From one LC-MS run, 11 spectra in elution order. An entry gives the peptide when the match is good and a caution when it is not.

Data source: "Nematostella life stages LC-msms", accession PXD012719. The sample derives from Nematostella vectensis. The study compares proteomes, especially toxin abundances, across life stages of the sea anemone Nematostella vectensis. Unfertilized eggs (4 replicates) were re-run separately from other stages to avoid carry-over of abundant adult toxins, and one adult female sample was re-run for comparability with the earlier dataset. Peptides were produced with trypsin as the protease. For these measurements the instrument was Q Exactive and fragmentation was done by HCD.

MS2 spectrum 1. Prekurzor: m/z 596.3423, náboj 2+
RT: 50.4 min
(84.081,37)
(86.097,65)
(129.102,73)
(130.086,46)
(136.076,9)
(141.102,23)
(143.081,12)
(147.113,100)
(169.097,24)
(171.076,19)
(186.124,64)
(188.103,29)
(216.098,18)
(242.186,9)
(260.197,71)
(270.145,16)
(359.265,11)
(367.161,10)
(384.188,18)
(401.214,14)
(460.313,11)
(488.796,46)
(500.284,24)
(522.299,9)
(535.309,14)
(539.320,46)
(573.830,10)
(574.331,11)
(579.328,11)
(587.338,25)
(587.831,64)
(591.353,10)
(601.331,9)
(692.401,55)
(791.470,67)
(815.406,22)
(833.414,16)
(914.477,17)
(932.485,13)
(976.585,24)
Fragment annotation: 147.113 = y1+; 260.197 = y2+; 359.265 = y3+; 460.313 = y4+; 591.353 = y5+; 692.401 = y6+; 791.470 = y7+; 976.585 = y8+; 488.796 = y8++; 539.320 = y9++; 216.098 = b2+; 401.214 = b3+; 500.284 = b4+; 601.331 = b5+; 833.414 = b7+; 932.485 = b8+; 129.102 = y1-H2O+; 130.086 = y1-NH3+; 242.186 = y2-H2O+; 574.331 = y5-NH3+; 384.188 = b3-NH3+; 815.406 = b7-H2O+; 914.477 = b8-H2O+; 188.103 = a2+; 587.338 = precursor-H2O++; 587.831 = precursor-NH3++; 84.081 = K-NH3 immonium; 86.097 = L/I immonium
Leading candidate: NTK(cam)VTMTVLK
How sure: 90%
Competing matches: none in contention
Intensity explained: 81% | Order not shown by the fragments: none

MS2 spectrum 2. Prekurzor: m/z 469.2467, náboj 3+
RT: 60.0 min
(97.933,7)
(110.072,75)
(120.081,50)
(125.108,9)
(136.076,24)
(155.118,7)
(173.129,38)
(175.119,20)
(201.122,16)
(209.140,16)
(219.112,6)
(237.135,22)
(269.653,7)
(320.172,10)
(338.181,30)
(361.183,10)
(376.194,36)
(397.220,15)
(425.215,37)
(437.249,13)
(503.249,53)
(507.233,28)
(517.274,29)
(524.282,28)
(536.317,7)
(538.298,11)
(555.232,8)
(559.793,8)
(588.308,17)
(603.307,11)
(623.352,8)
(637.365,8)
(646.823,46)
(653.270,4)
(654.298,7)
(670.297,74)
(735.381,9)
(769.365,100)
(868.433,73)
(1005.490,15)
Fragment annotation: 175.119 = y1+; 376.194 = y3+; 507.233 = y4+; 670.297 = y5+; 769.365 = y6+; 868.433 = y7+; 1005.490 = y8+; 503.249 = y8++; 559.793 = y9++; 603.307 = y10++; 646.823 = y11++; 201.122 = b2+; 538.298 = b5+; 269.653 = b5++; 637.365 = b6+; 653.270 = y5-NH3+; 173.129 = a2+; 209.140 = HV-CO internal; 237.135 = HV internal; 320.172 = SLH-H2O internal; 338.181 = SLH internal; 425.215 = SSLH internal; 437.249 = SLHV internal; 110.072 = H immonium; 136.076 = Y immonium
Leading candidate: LSSLHVVYMSNR
How sure: 75%
Competing matches: none in contention

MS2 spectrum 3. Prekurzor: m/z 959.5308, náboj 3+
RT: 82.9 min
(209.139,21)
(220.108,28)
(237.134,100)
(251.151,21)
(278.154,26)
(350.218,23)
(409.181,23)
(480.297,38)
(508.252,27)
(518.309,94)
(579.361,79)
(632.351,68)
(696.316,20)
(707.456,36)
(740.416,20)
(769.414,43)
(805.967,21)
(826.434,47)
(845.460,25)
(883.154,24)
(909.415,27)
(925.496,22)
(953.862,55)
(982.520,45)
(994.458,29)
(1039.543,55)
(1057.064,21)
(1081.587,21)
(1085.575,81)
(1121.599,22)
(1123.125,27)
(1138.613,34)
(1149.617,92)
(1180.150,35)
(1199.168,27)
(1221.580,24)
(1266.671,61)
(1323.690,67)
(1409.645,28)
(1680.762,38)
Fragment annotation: 518.309 = y4+; 632.351 = y5+; 826.434 = y6+; 925.496 = y7+; 1039.543 = y8+; 1138.613 = y9+; 1266.671 = y10+; 1323.690 = y11+; 769.414 = y13++; 1085.575 = y19++; 1149.617 = y20++; 845.460 = y22+++; 883.154 = y23+++; 480.297 = b4+; 579.361 = b5+; 707.456 = b6+; 805.967 = b15++; 1123.125 = b20++; 1180.150 = b21++; 953.862 = precursor-NH3+++; 209.139 = HV-CO internal; 237.134 = HV internal; 251.151 = LH internal; 350.218 = LHV internal
Leading candidate: TKLHVKPSISTFTLGQVNVH(cam)NPFVR
How sure: 75%
Competing matches: none in contention

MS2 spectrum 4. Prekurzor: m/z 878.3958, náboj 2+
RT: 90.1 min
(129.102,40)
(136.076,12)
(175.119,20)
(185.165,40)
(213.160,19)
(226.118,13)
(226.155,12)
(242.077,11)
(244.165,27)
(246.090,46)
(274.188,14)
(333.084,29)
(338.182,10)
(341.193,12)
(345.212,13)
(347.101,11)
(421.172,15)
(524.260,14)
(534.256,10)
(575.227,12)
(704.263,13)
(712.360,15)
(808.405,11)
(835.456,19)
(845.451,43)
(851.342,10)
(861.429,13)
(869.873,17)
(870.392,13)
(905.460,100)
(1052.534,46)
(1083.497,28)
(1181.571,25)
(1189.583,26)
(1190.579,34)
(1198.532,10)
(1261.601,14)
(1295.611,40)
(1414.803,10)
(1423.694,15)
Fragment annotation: 175.119 = y1+; 338.182 = y2+; 524.260 = y3+; 808.405 = y6+; 905.460 = y7+; 1052.534 = y8+; 1181.571 = y9+; 1295.611 = y10+; 1423.694 = y11+; 712.360 = y11++; 333.084 = b2+; 575.227 = b4+; 704.263 = b5+; 851.342 = b6+; 869.873 = precursor-NH3++; 136.076 = Y immonium
Leading candidate: (cam)-C(cam)DKNEFPGNLWYR
How sure: 65%
Competing matches: C(cam)D(cam)KNEFPGNLWYR - 10%
Positional isomers that this scan does not fully resolve.

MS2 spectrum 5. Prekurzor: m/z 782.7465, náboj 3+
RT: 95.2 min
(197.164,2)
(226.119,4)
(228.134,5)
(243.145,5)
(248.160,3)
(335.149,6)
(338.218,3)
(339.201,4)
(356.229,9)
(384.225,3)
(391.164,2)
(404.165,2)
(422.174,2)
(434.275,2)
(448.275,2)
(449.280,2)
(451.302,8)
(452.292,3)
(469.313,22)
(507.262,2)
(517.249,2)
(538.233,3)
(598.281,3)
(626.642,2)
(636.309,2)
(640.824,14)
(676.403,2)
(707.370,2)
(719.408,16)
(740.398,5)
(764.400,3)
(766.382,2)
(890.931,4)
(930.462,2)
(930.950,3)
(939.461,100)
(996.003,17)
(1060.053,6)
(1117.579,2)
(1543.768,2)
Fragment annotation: 335.149 = y2+; 640.824 = y10++; 890.931 = y15++; 939.461 = y16++; 996.003 = y17++; 1060.053 = y18++; 228.134 = b2+; 356.229 = b3+; 469.313 = b4+; 930.462 = y16-H2O++; 930.950 = y16-NH3++; 338.218 = b3-H2O+; 339.201 = b3-NH3+; 451.302 = b4-H2O+; 243.145 = NK internal; 598.281 = PGSLQD internal
Leading candidate: INKLPGSLQDIRELAYAEC(cam)R
How sure: 40%
Competing matches: none in contention

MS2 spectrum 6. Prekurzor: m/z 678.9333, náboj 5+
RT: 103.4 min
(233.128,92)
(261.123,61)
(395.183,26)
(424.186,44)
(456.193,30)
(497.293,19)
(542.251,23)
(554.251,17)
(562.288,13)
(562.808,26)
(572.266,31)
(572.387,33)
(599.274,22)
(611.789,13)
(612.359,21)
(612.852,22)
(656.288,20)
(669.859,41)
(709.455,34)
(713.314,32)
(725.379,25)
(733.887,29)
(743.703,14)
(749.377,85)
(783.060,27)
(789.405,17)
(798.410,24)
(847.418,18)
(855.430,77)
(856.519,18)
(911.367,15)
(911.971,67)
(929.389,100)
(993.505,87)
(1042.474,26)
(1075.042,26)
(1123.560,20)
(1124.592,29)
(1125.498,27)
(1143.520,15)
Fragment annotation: 572.387 = y5+; 856.519 = y7+; 497.293 = y8++; 562.808 = y9++; 669.859 = y11++; 733.887 = y12++; 798.410 = y13++; 855.430 = y14++; 911.971 = y15++; 993.505 = y16++; 1075.042 = y17++; 1123.560 = y18++; 749.377 = y18+++; 783.060 = y19+++; 395.183 = b3+; 542.251 = b4+; 599.274 = b5+; 656.288 = b6+; 713.314 = b7+; 929.389 = b9+; 1042.474 = b10+; 1143.520 = b11+; 572.266 = b11++; 725.379 = y12-NH3++; 789.405 = y13-H2O++; 456.193 = b9-H2O++; 611.789 = b12-H2O++; 233.128 = PY-CO internal; 261.123 = PY internal; 424.186 = PYY internal
Leading candidate: HAWFGGGTDLTPYYLNEQDVMHFHGVLKR picked at isotope +2
How sure: 99%
Competing matches: none in contention
Intensity explained: 85% | Order not shown by the fragments: H1-W3, T8-D9, D19-V20, F23-H24, G25-R29

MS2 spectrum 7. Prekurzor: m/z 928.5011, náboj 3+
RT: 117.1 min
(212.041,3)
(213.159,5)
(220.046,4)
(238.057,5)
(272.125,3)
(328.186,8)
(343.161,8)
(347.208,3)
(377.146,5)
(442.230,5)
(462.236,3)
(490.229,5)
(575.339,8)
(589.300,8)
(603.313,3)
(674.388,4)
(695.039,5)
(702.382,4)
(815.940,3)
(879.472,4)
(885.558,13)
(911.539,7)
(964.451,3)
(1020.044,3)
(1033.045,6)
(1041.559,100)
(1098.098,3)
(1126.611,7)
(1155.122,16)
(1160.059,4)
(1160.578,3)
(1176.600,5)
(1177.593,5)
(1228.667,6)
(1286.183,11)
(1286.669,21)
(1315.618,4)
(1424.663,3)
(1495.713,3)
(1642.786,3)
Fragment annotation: 575.339 = y4+; 879.472 = y15++; 1041.559 = y18++; 1098.098 = y19++; 1126.611 = y20++; 1155.122 = y21++; 1228.667 = y22++; 1286.183 = y23++; 213.159 = b2+; 328.186 = b3+; 589.300 = b6+; 702.382 = b7+; 1033.045 = y18-NH3++; 674.388 = a7+; 377.146 = DFGG internal
Leading candidate: VLDFGGIPNLQVTQPITATQN(deam)FRPR
How sure: 55%
Competing matches: VLDFGGIPNLQVTQPITATQ(deam)NFRPR - 10%; VLDFGGIPNLQ(deam)VTQPITATQNFRPR - 10%; VLDFGGIPNLQVTQ(deam)PITATQNFRPR - 10%
Positional isomers that this scan does not fully resolve.

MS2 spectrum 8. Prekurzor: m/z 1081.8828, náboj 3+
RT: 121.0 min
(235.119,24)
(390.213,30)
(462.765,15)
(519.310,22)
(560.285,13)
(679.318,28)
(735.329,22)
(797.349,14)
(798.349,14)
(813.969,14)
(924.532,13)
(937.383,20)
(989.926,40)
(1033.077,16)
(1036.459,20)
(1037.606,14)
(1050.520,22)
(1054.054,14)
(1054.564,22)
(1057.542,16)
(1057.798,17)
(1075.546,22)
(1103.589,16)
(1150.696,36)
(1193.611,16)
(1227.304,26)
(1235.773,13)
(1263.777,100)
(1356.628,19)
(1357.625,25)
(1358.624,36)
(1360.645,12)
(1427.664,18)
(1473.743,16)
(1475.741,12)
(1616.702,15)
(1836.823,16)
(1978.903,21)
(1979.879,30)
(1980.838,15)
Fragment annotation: 390.213 = y3+; 735.329 = y6+; 937.383 = y8+; 1036.459 = y9+; 1978.903 = y17+; 989.926 = y17++; 924.532 = b8+; 462.765 = b8++; 1037.606 = b9+; 519.310 = b9++; 1150.696 = b10+; 1263.777 = b11+; 813.969 = b14++; 1054.054 = b18++; 1103.589 = b19++; 1235.773 = a11+; 1075.546 = precursor-NH3+++; 235.119 = PH internal; 1054.564 = b18++ isotope
Leading candidate: GRLEILNQLLLPHESTYEVVSDTEDGWK picked at isotope +2
How sure: 90%
Competing matches: none in contention
Intensity explained: 55% | Order not shown by the fragments: G1-Q8, P12-E14, S15-E18, S21-D22, T23-D25, G26-K28

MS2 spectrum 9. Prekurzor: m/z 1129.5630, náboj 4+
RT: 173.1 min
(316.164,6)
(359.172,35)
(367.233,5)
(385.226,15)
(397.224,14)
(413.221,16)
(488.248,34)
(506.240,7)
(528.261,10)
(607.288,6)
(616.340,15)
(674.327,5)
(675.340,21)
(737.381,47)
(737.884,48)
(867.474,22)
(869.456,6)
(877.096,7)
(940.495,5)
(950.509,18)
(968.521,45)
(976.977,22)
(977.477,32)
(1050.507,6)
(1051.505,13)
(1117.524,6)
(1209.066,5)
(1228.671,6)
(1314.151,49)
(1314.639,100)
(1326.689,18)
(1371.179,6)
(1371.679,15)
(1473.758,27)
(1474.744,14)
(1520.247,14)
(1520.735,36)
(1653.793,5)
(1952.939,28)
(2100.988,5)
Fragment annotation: 488.248 = y4+; 616.340 = y5+; 1653.793 = y14+; 1952.939 = y17+; 976.977 = y17++; 1050.507 = y18++; 1209.066 = y20++; 1314.151 = y22++; 1520.247 = y26++; 1051.505 = y37++++; 367.233 = b4+; 867.474 = b9+; 968.521 = b10+; 1326.689 = b13+; 1473.758 = b14+; 950.509 = b10-H2O+; 316.164 = FPA internal; 359.172 = PFN internal; 397.224 = PLW internal; 413.221 = PAMI internal; 506.240 = PFNF internal; 528.261 = PLWM internal; 674.327 = PFNFPA internal; 977.477 = y17++ isotope
Leading candidate: VPLGVC(cam)AGITPFNFPAMIPLWMFPMAMVC(cam)GNTYVIKPSER picked at isotope +3
How sure: 90%
Competing matches: none in contention
Intensity explained: 57% | Order not shown by the fragments: V1-L3, V5-I9, P11-N13, P15-I18, P19-L20, W21-M22, P24-A26, M27-I35, P37-R40

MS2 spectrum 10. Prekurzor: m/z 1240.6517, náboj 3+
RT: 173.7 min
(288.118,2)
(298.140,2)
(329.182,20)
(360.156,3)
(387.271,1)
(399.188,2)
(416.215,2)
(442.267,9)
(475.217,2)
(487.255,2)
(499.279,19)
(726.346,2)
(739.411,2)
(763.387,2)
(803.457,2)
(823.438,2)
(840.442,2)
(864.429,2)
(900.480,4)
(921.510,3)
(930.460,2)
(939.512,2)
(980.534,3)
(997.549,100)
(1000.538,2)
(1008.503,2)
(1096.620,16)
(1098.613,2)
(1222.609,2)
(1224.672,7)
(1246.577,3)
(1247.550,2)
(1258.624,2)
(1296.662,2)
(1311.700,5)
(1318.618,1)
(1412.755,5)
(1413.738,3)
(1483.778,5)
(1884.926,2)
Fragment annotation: 387.271 = y3+; 803.457 = y7+; 900.480 = y8+; 997.549 = y9+; 499.279 = y9++; 1096.620 = y10+; 1224.672 = y11+; 1311.700 = y12+; 1412.755 = y13+; 1483.778 = y14+; 329.182 = b3+; 442.267 = b4+; 739.411 = b7+; 840.442 = b8+; 939.512 = b9+; 1258.624 = b12+; 980.534 = y9-NH3+; 921.510 = b9-H2O+; 298.140 = PAE internal; 360.156 = MVE internal; 399.188 = PAET internal; 416.215 = TSQV internal
Leading candidate: SIQLPAETVSTMLSC(cam)LQVYLATSQVPPGMVEVIR picked at isotope +2
How sure: 90%
Competing matches: none in contention
Intensity explained: 86% | Order not shown by the fragments: S1-Q3, P5-E7, S10-M12, L13-L20, G28-E31, V32-R34

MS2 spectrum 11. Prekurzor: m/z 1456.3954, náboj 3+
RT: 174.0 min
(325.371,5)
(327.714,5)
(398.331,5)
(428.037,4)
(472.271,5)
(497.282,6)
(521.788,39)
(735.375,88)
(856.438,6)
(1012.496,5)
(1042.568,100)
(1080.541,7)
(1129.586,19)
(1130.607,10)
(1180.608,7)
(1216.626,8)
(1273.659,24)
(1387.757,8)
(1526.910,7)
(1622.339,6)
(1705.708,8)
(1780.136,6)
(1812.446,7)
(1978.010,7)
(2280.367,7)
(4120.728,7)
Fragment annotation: 735.375 = y7+; 1042.568 = y10+; 521.788 = y10++; 1129.586 = y11+; 1216.626 = y12+; 1273.659 = y13+; 1080.541 = b9+
Leading candidate: NELTFYAQLVETGPQLEQLMTDLNTELGSSPPLPGSFTAR picked at isotope +2
How sure: 55%
Competing matches: none in contention